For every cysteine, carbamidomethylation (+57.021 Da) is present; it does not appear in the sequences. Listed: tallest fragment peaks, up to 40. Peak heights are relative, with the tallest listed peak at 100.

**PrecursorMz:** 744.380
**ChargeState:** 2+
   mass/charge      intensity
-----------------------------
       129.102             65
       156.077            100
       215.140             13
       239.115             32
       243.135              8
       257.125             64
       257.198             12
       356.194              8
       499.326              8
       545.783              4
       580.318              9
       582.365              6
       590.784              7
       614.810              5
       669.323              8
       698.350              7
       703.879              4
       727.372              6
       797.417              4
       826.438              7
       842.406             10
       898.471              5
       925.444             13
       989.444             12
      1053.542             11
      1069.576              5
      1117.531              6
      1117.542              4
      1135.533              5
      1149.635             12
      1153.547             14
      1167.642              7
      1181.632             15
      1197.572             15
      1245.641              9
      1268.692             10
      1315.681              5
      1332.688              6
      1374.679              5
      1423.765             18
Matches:
* LEKKM(ox)DENKVTH (high, 99%)
Elemental formula: C62H106N18O22S | Calculated monoisotopic mass: 1486.7450 Da | Matched intensity: 68% | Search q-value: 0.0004 | From protein: Spermatocyte protein spe-11 (spe-11, P54217) | Organism: Caenorhabditis elegans | Observed mass: 1486.745 Da
Fragment assignments: 156.077 = y1; 257.125 = y2; 239.115 = y2-H2O; 1181.632 = y10-CH4SO; 925.444 = y8-CH4SO; 215.140 = a2; 257.198 = internal-KK; 989.444 = y8; 1053.542 = y9-CH4SO; 1268.692 = b11-CH4SO; 842.406 = y7; 580.318 = y5-H2O; 1245.641 = y10; 499.326 = b4; 243.135 = b2; 356.194 = y3; 1167.642 = b10-CH4SO; 826.438 = b7-CH4SO; 582.365 = b5-CH4SO; 1332.688 = b11; 1117.531 = y9; 727.372 = y6; 614.810 = y10-NH3(2+); 1374.679 = y11

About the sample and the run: The sample was sourced from Caenorhabditis elegans. The sample: strain: syp-4::ha(ie29); gfp::cosa-1(meIs8); genotype: HA-tagged SYP-4, GFP-tagged COSA-1; material: meiotic nuclei from germline; time: young adult (48 hours after L1); medium: peptone-enriched nematode growth medium with E. coli OP50; treatment: bait: anti-HA antibody (SYP-4::HA); extract: anti-HA immunoprecipitation, in-gel digestion. Enzyme: chymotrypsin.